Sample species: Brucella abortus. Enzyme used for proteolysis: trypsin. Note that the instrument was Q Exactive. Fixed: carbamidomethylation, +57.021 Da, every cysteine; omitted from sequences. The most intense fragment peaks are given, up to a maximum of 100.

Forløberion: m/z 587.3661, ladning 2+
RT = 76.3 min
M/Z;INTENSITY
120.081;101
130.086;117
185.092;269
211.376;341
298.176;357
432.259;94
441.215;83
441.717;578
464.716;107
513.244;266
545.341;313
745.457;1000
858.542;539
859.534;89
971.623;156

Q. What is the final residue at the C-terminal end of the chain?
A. Residue: arginine (R).

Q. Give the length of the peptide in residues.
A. Length: 11 residues.

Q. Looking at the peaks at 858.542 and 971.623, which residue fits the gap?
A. Subtraction gives 113.081, which matches the residue mass of leucine or isoleucine (L/I) (113.084).

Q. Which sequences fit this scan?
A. TTLLSLLSGIR, confident

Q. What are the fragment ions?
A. y4 (432.259), y5 (545.341), y7 (745.457), y8 (858.542), y9 (971.623), b2-18 (185.092), b3-18 (298.176)

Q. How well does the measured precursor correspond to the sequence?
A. A theoretical m/z of 587.3637 puts the error at +4.1 ppm.

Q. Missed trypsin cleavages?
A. Missed cleavages: none.